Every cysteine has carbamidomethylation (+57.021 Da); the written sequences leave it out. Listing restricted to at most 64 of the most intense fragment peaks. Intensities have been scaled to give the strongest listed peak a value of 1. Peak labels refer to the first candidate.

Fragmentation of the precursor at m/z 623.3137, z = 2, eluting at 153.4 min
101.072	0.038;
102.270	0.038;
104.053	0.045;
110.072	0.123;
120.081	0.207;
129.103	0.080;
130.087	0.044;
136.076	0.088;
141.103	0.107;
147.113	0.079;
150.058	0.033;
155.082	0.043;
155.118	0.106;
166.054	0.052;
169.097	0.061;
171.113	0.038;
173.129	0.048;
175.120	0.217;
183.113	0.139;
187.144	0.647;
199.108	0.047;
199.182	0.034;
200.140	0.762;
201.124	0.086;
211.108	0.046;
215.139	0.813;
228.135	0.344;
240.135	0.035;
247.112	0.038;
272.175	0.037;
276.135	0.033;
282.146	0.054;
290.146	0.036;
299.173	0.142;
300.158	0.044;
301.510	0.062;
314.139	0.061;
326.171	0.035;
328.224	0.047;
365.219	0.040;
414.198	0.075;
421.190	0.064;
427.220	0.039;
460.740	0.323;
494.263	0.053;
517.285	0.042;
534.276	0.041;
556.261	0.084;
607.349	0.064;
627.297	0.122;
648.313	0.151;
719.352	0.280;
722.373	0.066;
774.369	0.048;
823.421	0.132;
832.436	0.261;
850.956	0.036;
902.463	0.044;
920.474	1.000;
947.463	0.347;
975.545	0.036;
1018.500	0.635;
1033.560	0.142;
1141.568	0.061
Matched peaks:
imm M: 104.053
y1: 175.120
a2: 200.140
b2-17: 211.108
b2: 228.135
b3-17: 282.146
y2: 290.146
b3: 299.173
internal LAD: 300.158
b4: 414.198
y3: 421.190
y4: 534.276
y5: 648.313
y6: 719.352
y7: 832.436
y8: 947.463
y9: 1018.500
First choice: NLADLANLMDR
Estimated probability: 0.99
Modifications: none
Theoretical neutral mass: 1244.6183 Da
Species: Gallus gallus
Observed mass: 1244.613 Da
Cleavage: one end was not made by the enzyme
Stretches of unproven order: N1-L2

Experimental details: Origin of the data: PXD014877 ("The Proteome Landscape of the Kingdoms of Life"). Conditions of this sample: organism: Gallus gallus; fraction: high-pH fraction 7. The protease here was trypsin. The fragmentation method was HCD, and the measurements were made on Q Exactive.